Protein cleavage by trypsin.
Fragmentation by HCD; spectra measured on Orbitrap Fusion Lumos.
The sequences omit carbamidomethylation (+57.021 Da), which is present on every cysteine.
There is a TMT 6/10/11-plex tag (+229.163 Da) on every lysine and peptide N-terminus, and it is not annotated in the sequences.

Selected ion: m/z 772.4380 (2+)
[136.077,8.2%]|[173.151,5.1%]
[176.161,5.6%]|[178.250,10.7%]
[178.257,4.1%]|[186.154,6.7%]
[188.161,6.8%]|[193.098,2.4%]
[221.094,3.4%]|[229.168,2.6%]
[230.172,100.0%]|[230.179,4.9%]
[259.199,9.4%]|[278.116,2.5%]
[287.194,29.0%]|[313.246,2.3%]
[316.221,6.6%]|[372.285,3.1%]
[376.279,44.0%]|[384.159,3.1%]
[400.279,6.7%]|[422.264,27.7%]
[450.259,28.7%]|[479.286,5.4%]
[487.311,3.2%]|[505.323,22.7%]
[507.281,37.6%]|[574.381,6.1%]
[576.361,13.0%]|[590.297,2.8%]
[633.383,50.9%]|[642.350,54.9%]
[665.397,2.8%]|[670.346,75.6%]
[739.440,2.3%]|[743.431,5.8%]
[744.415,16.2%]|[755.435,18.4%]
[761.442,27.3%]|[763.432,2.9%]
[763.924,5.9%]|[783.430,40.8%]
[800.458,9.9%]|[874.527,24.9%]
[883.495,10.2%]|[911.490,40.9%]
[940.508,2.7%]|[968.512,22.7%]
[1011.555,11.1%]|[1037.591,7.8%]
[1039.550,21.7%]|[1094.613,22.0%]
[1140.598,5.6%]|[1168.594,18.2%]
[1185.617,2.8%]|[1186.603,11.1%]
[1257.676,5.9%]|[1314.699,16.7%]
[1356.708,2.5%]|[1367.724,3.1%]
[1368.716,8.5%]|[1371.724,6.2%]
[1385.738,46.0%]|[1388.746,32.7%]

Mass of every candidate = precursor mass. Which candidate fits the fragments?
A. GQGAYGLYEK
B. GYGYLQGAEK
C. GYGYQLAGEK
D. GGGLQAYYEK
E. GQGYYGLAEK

Selected: B, GYGYLQGAEK. Matched b and y ion counts: 6 for A, 18 for B, 14 for C, 6 for D and 8 for E.

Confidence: 99%
Interpreted peaks:
136.077  immonium Y
193.098  internal YG-CO
221.094  internal YG
230.172  whole tag
259.199  a1
287.194  b1
376.279  y1
384.159  internal YGY
422.264  a2
450.259  b2
479.286  a3
487.311  y2-H2O
505.323  y2
507.281  b3
576.361  y3
633.383  y4
642.350  a4
670.346  b4
743.431  y5-H2O
744.415  y5-NH3
755.435  a5
761.442  y5
763.432  prec-H2O^2
763.924  prec-NH3^2
783.430  b5
874.527  y6
883.495  a6
911.490  b6
968.512  b7
1011.555  a8
1037.591  y7
1039.550  b8
1094.613  y8
1140.598  a9
1168.594  b9
1257.676  y9